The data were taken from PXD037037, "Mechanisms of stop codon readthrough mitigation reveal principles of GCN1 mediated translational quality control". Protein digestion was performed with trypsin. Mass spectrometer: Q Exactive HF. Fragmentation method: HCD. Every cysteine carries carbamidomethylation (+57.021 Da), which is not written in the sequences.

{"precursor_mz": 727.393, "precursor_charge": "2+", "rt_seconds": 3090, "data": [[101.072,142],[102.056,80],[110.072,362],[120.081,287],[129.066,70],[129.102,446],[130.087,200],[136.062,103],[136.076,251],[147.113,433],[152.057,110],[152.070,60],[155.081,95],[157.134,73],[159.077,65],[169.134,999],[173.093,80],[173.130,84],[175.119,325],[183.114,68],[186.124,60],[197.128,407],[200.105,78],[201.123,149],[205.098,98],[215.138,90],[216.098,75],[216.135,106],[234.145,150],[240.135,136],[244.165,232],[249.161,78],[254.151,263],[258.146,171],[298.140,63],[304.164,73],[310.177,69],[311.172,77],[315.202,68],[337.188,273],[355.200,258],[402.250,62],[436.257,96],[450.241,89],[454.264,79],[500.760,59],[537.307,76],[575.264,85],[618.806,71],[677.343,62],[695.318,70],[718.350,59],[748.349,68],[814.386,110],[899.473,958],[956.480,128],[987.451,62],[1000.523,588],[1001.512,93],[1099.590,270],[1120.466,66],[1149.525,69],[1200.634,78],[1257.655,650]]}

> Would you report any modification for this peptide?
No, none.

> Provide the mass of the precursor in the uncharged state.
Applying (m/z − 1.00728) × 2 yields 1452.771 Da.

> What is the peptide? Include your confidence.
PVGTVTPNSQAAGVR
Estimated confidence: 0.99

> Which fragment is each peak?
169.134 → a2
899.473 → y9
1257.655 → y13
1000.523 → y10
197.128 → b2
175.119 → y1
337.188 → b4-H2O
1099.590 → y11
254.151 → b3
355.200 → b4
258.146 → int. VGT
201.123 → int. TV
101.072 → immonium Q
240.135 → int. VGT-H2O
436.257 → b5-H2O
450.241 → y9(2+)
173.130 → int. TV-CO
454.264 → b5
200.105 → int. QA
1200.634 → y12
537.307 → b6-H2O
216.098 → int. SQ
129.066 → int. AG
183.114 → int. TV-H2O
159.077 → int. GT
402.250 → y4
500.760 → y10(2+)

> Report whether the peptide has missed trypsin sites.
Zero.

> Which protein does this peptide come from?
Tetratricopeptide repeat protein 7 N-terminal domain-containing protein (ttc-7, H2KYB6, Caenorhabditis elegans), residues 211 to 225.

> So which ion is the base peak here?
The m/z 169.134 peak is a2, meaning the first 2 residues (PV), charge 1+, minus CO.

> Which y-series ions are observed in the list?
y1, y4, y9, y10, y11, y12 and y13.